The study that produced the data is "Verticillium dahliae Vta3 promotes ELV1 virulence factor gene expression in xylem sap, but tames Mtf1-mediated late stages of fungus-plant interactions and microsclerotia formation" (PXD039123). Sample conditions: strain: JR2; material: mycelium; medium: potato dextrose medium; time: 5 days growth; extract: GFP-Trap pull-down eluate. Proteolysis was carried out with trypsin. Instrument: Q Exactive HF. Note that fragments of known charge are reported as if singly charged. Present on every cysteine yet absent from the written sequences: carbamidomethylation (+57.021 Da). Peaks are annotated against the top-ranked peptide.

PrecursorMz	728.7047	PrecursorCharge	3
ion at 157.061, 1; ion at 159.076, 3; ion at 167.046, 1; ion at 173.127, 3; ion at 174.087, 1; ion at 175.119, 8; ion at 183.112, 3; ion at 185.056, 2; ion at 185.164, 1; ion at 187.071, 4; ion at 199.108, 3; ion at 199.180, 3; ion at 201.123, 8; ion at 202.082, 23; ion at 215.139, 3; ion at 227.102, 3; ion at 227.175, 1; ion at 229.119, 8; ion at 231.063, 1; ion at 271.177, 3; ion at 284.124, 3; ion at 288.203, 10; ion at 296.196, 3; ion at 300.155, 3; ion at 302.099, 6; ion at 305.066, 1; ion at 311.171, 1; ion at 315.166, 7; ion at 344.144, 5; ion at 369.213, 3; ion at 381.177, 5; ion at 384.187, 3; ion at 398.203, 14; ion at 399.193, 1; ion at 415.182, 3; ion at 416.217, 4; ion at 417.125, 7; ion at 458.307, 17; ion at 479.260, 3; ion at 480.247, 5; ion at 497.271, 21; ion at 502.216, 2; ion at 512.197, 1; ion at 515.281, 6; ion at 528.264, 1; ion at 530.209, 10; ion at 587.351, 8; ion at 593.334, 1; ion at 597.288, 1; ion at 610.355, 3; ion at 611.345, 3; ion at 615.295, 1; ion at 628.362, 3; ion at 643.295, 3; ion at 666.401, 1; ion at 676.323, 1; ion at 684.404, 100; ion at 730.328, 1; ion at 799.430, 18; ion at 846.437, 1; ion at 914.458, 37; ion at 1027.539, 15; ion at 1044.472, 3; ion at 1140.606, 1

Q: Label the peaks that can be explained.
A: 175.119 y1 +R; 288.203 y2 +L; 458.307 y4 +GI; 587.351 y5 +E; 684.404 y6 +P; 799.430 y7 +D; 914.458 y8 +D; 1027.539 y9 +L; 202.082 b2 +SN; 315.166 b3 +L; 416.217 b4 +T; 515.281 b5 +V; 628.362 b6 +I; 271.177 y2-NH3; 185.056 b2-NH3; 398.203 b4-H2O; 497.271 b5-H2O; 610.355 b6-H2O; 611.345 b6-NH3; 174.087 a2; 159.076 DA-CO internal; 173.127 TV-CO internal; 183.112 TV-H2O internal; 187.071 DA internal; 199.108 PE-CO internal; 199.180 LL-CO internal; 201.123 TV internal; 215.139 LT internal; 227.102 PE internal; 227.175 LL internal; 229.119 ID internal; 231.063 DD internal; 284.124 PEG internal; 300.155 IDA internal; 302.099 DAD internal; 344.144 DDL internal; 415.182 IDAD internal; 417.125 DADD internal

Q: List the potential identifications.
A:
* SNLTVIDADDLLDDPEGILR (99%)

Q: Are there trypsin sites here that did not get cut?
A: No missed sites.

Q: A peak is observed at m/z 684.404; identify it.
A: That's y6 at m/z 684.404, in other words the last 6 residues (PEGILR), charge 1+.